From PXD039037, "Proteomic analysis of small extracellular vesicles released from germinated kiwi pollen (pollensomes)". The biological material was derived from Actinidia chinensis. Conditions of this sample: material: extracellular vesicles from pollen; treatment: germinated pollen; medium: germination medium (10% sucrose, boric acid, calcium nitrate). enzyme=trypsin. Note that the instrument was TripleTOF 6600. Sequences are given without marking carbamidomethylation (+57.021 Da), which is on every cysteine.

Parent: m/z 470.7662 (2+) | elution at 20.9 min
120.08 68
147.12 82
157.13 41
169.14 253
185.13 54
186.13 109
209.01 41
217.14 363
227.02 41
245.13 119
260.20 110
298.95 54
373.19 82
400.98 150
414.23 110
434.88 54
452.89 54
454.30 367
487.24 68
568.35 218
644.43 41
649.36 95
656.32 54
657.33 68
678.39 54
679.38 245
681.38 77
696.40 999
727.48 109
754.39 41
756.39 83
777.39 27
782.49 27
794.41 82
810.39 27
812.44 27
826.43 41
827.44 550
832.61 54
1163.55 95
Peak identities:
  696.40 y6
  827.44 y7
  454.30 y4
  217.14 a2
  679.38 y6-NH3
  568.35 y5
  245.13 b2
  260.20 y2
  414.23 y7^2+
  147.12 y1
  373.19 b3
  794.41 b7
  487.24 b4
  777.39 b7-NH3
Match: IMQNPPLK
Confidence in the match: near certain, 99%
Mods: none
Molecular formula: C42H73N11O11S
Monoisotopic mass: 939.5212 Da
Precursor mass error: -3.5 ppm
Share of listed intensity explained: 65%
Bonds covered: 6 of 7
Source protein: CASP-like protein (CEY00_Acc29629, A0A2R6PDG4)
Protein's organism: Actinidia chinensis
Order not fixed by the main ion series: none